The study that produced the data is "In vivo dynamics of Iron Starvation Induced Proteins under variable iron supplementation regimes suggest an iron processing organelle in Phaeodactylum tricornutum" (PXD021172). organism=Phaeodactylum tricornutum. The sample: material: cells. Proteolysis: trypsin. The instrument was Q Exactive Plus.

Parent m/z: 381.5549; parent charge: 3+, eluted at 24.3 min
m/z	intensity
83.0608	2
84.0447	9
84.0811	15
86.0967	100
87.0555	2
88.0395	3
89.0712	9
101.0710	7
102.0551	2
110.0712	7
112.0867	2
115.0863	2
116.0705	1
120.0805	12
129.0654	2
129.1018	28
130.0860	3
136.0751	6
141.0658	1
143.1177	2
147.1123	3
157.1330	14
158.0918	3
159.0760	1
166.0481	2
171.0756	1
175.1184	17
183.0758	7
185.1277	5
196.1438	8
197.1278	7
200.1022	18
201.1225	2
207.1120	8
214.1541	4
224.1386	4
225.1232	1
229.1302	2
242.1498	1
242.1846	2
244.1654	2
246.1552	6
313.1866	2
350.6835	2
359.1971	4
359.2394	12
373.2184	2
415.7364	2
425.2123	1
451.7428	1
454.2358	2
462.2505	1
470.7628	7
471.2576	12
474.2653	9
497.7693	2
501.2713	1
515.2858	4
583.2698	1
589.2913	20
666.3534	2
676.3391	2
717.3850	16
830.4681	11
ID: LAQLKDDLAR
Match probability: 0.99
Modifications: none
Elemental formula: C49H87N15O16
Monoisotopic mass: 1141.6455 Da
Mass error: -2.3 ppm
Backbone bonds with an ion: 9 of 9
Protein: Uncharacterized protein (PHATRDRAFT_47373, B7G350)
Observed mass: 1141.643 Da
Order taken from the database: none
Ions assigned:
84.04 immonium Q-NH3
84.08 immonium K-NH3
86.10 immonium L/I
88.04 immonium D
101.07 immonium Q
112.09 immonium R-NH3
157.13 a(2)
158.09 y(1)-NH3
175.12 y(1)
185.13 b(2)
200.10 int AQ
214.15 int QL-CO
229.13 y(2)-NH3
242.15 int QL
242.18 int LK
246.16 y(2)
313.19 b(3)
350.68 y(6)-NH3^2
359.20 y(6)^2
359.24 y(3)
415.74 y(7)^2
470.76 y(8)-H2O^2
471.26 y(8)-NH3^2
474.27 y(4)
515.29 y(9)^2
589.29 y(5)
717.39 y(6)
830.47 y(7)